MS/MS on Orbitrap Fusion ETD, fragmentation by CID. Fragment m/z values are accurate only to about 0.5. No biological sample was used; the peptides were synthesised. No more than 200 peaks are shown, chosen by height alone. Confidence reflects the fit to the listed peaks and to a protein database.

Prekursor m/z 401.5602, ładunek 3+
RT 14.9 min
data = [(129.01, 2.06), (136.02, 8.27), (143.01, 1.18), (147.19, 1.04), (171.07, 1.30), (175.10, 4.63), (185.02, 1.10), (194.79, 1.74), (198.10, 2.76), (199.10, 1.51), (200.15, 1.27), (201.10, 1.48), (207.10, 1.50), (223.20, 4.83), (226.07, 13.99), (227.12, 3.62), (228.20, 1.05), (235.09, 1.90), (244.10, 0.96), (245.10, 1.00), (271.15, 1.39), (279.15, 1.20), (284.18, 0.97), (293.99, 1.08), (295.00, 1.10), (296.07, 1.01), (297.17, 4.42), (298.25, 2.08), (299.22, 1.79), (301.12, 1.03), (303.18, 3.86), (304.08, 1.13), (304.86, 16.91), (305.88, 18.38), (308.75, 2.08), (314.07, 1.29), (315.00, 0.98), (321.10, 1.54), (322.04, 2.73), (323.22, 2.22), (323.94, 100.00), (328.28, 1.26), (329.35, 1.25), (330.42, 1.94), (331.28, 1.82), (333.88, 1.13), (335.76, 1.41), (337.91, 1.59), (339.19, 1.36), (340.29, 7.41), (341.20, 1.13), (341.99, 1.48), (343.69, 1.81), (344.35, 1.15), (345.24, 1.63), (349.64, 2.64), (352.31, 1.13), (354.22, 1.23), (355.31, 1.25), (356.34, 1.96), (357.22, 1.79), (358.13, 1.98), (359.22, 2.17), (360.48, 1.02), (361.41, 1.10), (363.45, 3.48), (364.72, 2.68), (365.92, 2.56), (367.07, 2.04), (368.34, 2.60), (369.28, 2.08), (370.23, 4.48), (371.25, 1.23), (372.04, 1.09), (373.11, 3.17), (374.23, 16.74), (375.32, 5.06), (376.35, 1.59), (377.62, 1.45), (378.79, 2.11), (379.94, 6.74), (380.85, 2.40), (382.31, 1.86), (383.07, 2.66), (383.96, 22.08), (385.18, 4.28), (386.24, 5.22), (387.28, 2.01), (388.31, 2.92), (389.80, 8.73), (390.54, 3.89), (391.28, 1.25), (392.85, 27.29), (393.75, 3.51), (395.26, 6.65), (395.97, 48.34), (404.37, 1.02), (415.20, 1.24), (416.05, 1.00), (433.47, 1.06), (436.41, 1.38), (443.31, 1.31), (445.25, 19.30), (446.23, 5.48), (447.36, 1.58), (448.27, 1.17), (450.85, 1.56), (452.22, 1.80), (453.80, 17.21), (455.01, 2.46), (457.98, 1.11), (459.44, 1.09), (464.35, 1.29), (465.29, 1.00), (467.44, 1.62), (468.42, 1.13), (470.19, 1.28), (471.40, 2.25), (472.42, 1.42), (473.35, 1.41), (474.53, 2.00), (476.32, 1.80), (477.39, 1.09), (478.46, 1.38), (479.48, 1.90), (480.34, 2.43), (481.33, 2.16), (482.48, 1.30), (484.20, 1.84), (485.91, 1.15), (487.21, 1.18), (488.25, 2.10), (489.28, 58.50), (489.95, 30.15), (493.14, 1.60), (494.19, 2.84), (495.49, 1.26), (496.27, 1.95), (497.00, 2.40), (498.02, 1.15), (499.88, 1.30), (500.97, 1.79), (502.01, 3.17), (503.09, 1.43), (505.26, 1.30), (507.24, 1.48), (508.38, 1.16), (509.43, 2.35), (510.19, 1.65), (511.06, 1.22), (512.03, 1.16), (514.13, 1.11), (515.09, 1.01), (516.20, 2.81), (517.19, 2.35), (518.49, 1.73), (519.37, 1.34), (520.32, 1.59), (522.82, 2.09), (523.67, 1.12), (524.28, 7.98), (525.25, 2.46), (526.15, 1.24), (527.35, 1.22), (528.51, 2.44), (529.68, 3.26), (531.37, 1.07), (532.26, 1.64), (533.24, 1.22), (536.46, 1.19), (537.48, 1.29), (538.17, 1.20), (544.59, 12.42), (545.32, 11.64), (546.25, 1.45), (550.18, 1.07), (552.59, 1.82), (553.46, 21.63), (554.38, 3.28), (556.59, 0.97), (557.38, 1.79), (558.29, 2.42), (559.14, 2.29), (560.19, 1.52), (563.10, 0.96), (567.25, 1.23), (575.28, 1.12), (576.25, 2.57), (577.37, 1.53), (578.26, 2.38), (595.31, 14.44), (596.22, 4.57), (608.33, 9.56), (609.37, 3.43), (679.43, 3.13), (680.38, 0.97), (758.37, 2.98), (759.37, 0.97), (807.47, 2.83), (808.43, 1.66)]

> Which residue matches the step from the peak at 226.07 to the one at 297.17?
Peak-to-peak difference 71.10; matches alanine (A), residue mass 71.04.

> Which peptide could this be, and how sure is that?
{"PQAVGAAYAAKR": 0.99}

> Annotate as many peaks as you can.
y1 175.10; y2 303.18; y3 374.23; y4 445.25; y5 608.33; y5^2+ 304.86; y6 679.43; y8 807.47; y9^2+ 453.80; y10^2+ 489.28; y11^2+ 553.46; b2 226.07; b3 297.17; b6 524.28; b7 595.31; b8 758.37; a2 198.10; immonium Y 136.02; y3 iso1 375.32; y4 iso1 446.23; b6 iso1 525.25; b7 iso1 596.22; y5 iso1 609.37; y6 iso1 680.38; b8 iso1 759.37; y8 iso1 808.43

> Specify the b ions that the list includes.
b2, b3, b6, b7 and b8.

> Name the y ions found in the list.
y1, y2, y3, y4, y5, y6, y8, y9, y10 and y11.